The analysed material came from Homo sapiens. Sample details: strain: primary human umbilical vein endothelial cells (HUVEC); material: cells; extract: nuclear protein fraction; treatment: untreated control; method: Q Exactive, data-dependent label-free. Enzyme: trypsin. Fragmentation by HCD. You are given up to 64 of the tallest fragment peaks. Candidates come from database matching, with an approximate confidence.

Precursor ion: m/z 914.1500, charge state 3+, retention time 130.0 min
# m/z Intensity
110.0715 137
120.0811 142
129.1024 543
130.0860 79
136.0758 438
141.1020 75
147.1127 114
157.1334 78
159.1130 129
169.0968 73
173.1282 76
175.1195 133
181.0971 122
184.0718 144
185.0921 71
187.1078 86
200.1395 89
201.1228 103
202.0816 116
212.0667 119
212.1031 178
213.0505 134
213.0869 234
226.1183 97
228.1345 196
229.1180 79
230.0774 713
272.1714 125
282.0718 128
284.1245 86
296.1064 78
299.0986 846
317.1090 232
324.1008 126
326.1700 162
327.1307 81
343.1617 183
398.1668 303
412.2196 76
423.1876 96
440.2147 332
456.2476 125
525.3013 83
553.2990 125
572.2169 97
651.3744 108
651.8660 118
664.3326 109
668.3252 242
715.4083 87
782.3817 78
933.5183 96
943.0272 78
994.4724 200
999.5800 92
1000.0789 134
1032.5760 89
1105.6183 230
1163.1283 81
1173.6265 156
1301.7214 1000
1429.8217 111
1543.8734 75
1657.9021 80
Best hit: NDSVNPDINIDLKPTAVLRPYQEK with an M+1 precursor
Certainty: more likely than not, 80%
Alternative assignments: NDSVN(deam)PDINIDLKPTAVLRPYQEK - less likely, 10%
Protein's organism: Homo sapiens; Measured neutral mass: 2739.428 Da (M+1 peak)
Marked peaks, assuming the first:
129.1024 y1-H2O+
130.0860 y1-NH3+
136.0758 immonium Y
147.1127 y1+
159.1130 internal SV-CO
169.0968 internal SV-H2O
185.0921 internal PD-CO
187.1078 internal SV
200.1395 internal IN-CO
201.1228 internal DI-CO
202.0816 a2+
212.0667 b2-H2O+
212.1031 internal NP
213.0505 b2-NH3+
213.0869 internal PD
228.1345 internal IN
229.1180 internal DI
230.0774 b2+
299.0986 b3-H2O+
317.1090 b3+
326.1700 internal PDI
327.1307 internal NPD
343.1617 internal DIN
398.1668 b4-H2O+
440.2147 internal NPDI
456.2476 internal DINI
553.2990 internal PDINI
651.3744 y11++
664.3326 y5+
668.3252 internal PDINID
715.4083 y12++
933.5183 y7+
943.0272 y16++
999.5800 y17++
1000.0789 y17++ isotope
1032.5760 y8+
1105.6183 y19++
1301.7214 y11+
1429.8217 y12+
1657.9021 y14+